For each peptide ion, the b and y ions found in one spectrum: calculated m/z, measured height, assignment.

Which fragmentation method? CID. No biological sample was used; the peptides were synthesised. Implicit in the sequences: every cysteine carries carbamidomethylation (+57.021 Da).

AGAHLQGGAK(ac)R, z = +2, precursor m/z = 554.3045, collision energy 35
175.119 | 50 = y1+
265.656 | 20 = y5++
329.685 | 10 = y6++
337.162 | 300 = b4+
345.224 | 80 = y2+
346.677 | 20 = b8++
386.227 | 10 = y7++
416.262 | 60 = y3+
450.246 | 760 = b5+
454.757 | 970 = y8++
467.249 | 80 = b10++
473.283 | 190 = y4+
490.275 | 220 = y9++
518.786 | 130 = y10++
530.305 | 1000 = y5+
578.305 | 390 = b6+
635.326 | 80 = b7+
658.363 | 980 = y6+
692.347 | 30 = b8+
763.385 | 70 = b9+
771.447 | 790 = y7+
908.506 | 40 = y8+
933.490 | 130 = b10+
979.543 | 20 = y9+

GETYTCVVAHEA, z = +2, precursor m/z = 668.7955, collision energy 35
219.098 | 20 = y2+
288.119 | 230 = b3+
356.156 | 280 = y3+
393.184 | 20 = y7++
427.194 | 510 = y4+
443.708 | 20 = y8++
451.182 | 210 = b4+
525.240 | 110 = y9++
526.262 | 770 = y5+
552.230 | 210 = b5+
559.750 | 150 = b10++
575.763 | 60 = y10++
624.272 | 1000 = b11++
625.330 | 370 = y6+
640.285 | 110 = y11++
712.261 | 60 = b6+
785.361 | 670 = y7+
811.329 | 320 = b7+
886.409 | 860 = y8+
910.398 | 350 = b8+
981.435 | 210 = b9+
1049.472 | 550 = y9+
1118.494 | 170 = b10+

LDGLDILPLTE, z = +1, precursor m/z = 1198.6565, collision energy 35
399.224 | 50 = b4+
459.245 | 510 = y4+
514.251 | 80 = b5+
572.329 | 280 = y5+
627.335 | 300 = b6+
685.413 | 30 = y6+
740.419 | 1000 = b7+
837.472 | 100 = b8+
950.556 | 300 = b9+
970.546 | 40 = y9+
1051.603 | 500 = b10+

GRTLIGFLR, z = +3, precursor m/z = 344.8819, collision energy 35
158.092 | 20 = b3++
175.119 | 120 = y1+
214.634 | 40 = b4++
218.139 | 70 = y3++
246.650 | 410 = y4++
271.176 | 680 = b5++
288.203 | 140 = y2+
299.687 | 120 = b6++
303.192 | 110 = y5++
315.178 | 20 = b3+
359.734 | 30 = y6++
373.221 | 130 = b7++
410.258 | 10 = y7++
428.262 | 300 = b4+
429.763 | 90 = b8++
435.271 | 130 = y3+
488.309 | 10 = y8++
492.293 | 1000 = y4+
541.346 | 300 = b5+
598.367 | 50 = b6+
605.377 | 30 = y5+

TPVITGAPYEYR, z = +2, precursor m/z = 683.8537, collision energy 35
298.176 | 230 = b3+
338.182 | 80 = y2+
411.260 | 190 = b4+
467.225 | 20 = y3+
478.727 | 20 = y8++
512.308 | 140 = b5+
569.329 | 40 = b6+
584.803 | 20 = y10++
630.288 | 10 = y4+
633.330 | 130 = y11++
640.366 | 150 = b7+
727.341 | 600 = y5+
798.378 | 210 = y6+
855.400 | 710 = y7+
956.447 | 1000 = y8+
1029.525 | 50 = b10+
1069.531 | 360 = y9+
1168.600 | 90 = y10+

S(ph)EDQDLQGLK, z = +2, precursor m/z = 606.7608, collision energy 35
260.197 | 20 = y2+
297.048 | 10 = b2+
317.218 | 80 = y3+
412.075 | 10 = b3+
445.277 | 40 = y4+
540.134 | 40 = b4+
558.361 | 1000 = y5+
673.388 | 50 = y6+
801.446 | 30 = y7+
896.303 | 30 = b7+
916.473 | 30 = y8+
1066.409 | 30 = b9+

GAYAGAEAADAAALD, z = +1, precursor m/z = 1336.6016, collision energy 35
620.267 | 20 = b7+
646.304 | 30 = y7+
691.305 | 50 = b8+
717.341 | 30 = y8+
762.342 | 80 = b9+
846.384 | 20 = y9+
877.369 | 90 = b10+
917.421 | 20 = y10+
948.406 | 170 = b11+
974.443 | 30 = y11+
1019.443 | 430 = b12+
1045.480 | 30 = y12+
1090.480 | 570 = b13+
1203.564 | 1000 = b14+
1208.543 | 20 = y13+

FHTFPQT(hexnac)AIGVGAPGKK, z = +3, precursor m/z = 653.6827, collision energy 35
267.129 | 20 = b4++
285.135 | 700 = b2+
315.655 | 70 = b5++
328.708 | 30 = y7++
332.229 | 10 = y3+
357.219 | 110 = y8++
379.685 | 10 = b6++
386.182 | 150 = b3+
413.761 | 80 = y9++
429.282 | 230 = y4+
449.279 | 80 = y10++
500.319 | 90 = y5+
531.748 | 20 = b7++
533.251 | 290 = b4+
557.341 | 500 = y6+
567.267 | 270 = b8++
601.343 | 140 = y11++
623.809 | 170 = b9++
630.303 | 20 = b5+
656.409 | 20 = y7+
665.372 | 20 = y12++
701.854 | 50 = b11++
713.430 | 980 = y8+
730.364 | 20 = b12++
758.362 | 80 = b6+
765.883 | 160 = b13++
787.433 | 410 = y14++
814.409 | 100 = b14++
826.515 | 190 = y9+
837.957 | 1000 = y15++
842.920 | 40 = b15++
897.552 | 60 = y10+
906.968 | 80 = b16++
1062.489 | 20 = b7+
1133.526 | 50 = b8+
1201.679 | 20 = y11+
1246.610 | 30 = b9+
1329.737 | 20 = y12+